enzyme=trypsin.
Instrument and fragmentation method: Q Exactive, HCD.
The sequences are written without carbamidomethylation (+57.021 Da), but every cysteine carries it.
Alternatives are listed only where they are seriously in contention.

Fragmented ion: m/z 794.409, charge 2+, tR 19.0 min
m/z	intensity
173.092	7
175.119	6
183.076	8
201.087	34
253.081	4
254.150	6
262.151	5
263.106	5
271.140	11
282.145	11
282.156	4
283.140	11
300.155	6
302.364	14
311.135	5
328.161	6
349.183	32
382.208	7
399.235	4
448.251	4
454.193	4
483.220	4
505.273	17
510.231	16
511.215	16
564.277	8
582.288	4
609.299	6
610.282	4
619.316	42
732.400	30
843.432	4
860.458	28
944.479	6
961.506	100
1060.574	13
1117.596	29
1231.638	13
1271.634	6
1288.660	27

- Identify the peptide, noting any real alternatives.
  * EAVGNGVTQINGVSSR	secure

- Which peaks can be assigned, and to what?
  173.092: a2, 175.119: y1, 183.076: b2-18, 201.087: b2, 262.151: y2, 271.140: internal-VGN, 282.145: b3-18, 300.155: b3, 328.161: internal-VGNG, 349.183: y3, 448.251: y4, 454.193: b5-17, 505.273: y5, 510.231: b6-18, 511.215: b6-17, 609.299: b7-18, 610.282: b7-17, 619.316: y6, 732.400: y7, 843.432: y8-17, 860.458: y8, 944.479: y9-17, 961.506: y9, 1060.574: y10, 1117.596: y11, 1231.638: y12, 1271.634: y13-17, 1288.660: y13